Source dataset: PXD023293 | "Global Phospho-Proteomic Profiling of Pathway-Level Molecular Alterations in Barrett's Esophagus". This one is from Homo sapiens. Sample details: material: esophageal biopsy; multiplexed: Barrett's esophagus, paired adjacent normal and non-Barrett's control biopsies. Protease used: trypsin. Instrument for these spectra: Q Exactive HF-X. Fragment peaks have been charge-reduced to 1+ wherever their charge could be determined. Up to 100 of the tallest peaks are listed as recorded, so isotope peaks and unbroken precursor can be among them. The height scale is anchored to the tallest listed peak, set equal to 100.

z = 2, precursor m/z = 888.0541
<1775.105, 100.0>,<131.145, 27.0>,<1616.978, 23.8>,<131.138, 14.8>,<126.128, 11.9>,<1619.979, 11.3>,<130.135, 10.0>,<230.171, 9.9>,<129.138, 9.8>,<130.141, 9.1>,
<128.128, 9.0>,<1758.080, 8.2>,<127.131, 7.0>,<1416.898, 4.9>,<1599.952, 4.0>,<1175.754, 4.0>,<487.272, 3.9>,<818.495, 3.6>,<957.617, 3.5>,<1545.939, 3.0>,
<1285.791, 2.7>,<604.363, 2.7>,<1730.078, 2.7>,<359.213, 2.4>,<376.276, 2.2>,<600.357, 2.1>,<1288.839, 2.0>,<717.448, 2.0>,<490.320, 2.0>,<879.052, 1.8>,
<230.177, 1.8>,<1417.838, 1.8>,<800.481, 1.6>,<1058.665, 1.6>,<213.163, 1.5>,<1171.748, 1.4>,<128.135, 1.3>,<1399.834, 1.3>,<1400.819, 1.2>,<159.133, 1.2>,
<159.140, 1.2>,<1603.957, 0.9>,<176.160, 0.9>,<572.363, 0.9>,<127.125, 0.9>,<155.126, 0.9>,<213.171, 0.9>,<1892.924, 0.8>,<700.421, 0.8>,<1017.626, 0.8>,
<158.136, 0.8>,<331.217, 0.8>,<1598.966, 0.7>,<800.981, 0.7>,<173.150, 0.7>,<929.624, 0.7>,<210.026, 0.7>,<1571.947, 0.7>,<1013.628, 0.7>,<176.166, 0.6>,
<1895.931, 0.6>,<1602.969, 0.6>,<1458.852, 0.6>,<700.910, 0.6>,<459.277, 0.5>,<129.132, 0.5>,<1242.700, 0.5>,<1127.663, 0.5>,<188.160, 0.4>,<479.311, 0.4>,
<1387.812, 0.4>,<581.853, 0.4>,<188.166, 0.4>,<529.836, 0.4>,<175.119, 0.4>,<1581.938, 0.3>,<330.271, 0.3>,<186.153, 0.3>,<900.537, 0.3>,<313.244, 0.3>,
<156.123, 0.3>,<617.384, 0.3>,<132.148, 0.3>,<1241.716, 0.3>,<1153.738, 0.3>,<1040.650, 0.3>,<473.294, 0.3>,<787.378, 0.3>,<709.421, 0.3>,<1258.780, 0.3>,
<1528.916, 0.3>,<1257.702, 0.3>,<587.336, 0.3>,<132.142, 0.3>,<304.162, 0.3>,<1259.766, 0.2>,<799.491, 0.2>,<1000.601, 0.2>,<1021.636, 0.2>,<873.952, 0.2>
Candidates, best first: {"[+229.1629]-EQIK[+229.1629]TLNNK[+229.1629]": "very strong"}
Modifications: a TMT 6/10/11-plex tag on the N-terminus, a TMT 6/10/11-plex tag on K4 and a TMT 6/10/11-plex tag on K9
Chemical formula: C70[13C]12H142N17[15N]3O22
Monoisotopic mass: 1774.0921 Da
Share of listed intensity explained: 76%
Cleavages seen: 8 of 8
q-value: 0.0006
Stretches of unproven order: none
Identified fragments:
376.276,y1
490.320,y2
604.363,y3
717.448,y4
818.495,y5
1175.754,y6
1288.839,y7
1416.898,y8
359.213,b1
487.272,b2
600.357,b3
957.617,b4
479.311,b4^2
1058.665,b5
529.836,b5^2
1171.748,b6
1285.791,b7
1399.834,b8
700.421,b8^2
473.294,y2-NH3
587.336,y3-NH3
800.481,y5-H2O
1040.650,b5-H2O
1153.738,b6-H2O
331.217,a1
459.277,a2
572.363,a3
929.624,a4
879.052,precursor-H2O^2
1775.105,precursor
230.171,whole tag
126.128,tag reporter
127.125,tag reporter
127.131,tag reporter
128.128,tag reporter
128.135,tag reporter
129.132,tag reporter
129.138,tag reporter
130.135,tag reporter
130.141,tag reporter
131.138,tag reporter
131.145,tag reporter
132.142,tag reporter M+1
132.148,tag reporter M+1